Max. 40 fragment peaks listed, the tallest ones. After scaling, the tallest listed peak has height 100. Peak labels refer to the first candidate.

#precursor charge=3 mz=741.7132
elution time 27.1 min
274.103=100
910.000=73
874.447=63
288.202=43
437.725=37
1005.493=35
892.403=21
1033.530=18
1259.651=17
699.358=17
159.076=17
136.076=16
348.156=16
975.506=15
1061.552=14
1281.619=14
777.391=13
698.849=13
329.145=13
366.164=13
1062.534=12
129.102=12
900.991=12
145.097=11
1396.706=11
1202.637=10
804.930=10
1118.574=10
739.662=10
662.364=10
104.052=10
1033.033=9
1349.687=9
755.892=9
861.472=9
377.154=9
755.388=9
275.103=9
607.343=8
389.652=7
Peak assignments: 662.364 y(5), 777.391 y(6) +D, 874.447 y(7) +P, 437.725 y(7)²⁺, 1202.637 y(11), 1259.651 y(12) +G, 1396.706 y(13) +H, 698.849 y(13)²⁺, 755.388 y(14)²⁺ +L, 804.930 y(15)²⁺ +V, 861.472 y(16)²⁺ +L, 910.000 y(17)²⁺ +P, 975.506 y(18)²⁺ +M, 1033.033 y(19)²⁺ +D, 1061.552 y(20)²⁺ +G, 159.076 b(2) +TG, 274.103 b(3) +D, 1349.687 b(14), 129.102 y(1)-H2O, 900.991 y(17)-H2O²⁺, 104.052 imm M, 755.892 y(14)²⁺ iso1, 1033.530 y(19)²⁺ iso1
Top candidate: TGDMPLVLHGGTGIPDEMVRK
Reliability: 99%
Elemental formula: C95H159N27O30S2
Calculated monoisotopic mass: 2222.1188 Da
Error: -0.4 ppm
Bond coverage: 13 of 20
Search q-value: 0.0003
Measured neutral mass: 2222.118 Da

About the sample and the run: Organism: Eubacterium maltosivorans. Conditions of this sample: material: cells; medium: basal medium with 2.5 g/L peptone and 2.5 g/L yeast extract; treatment: carnitine; dose: 20 mM; time: late exponential phase. The proteins were cleaved with trypsin. How were the spectra acquired? On Orbitrap Exploris 480, using HCD.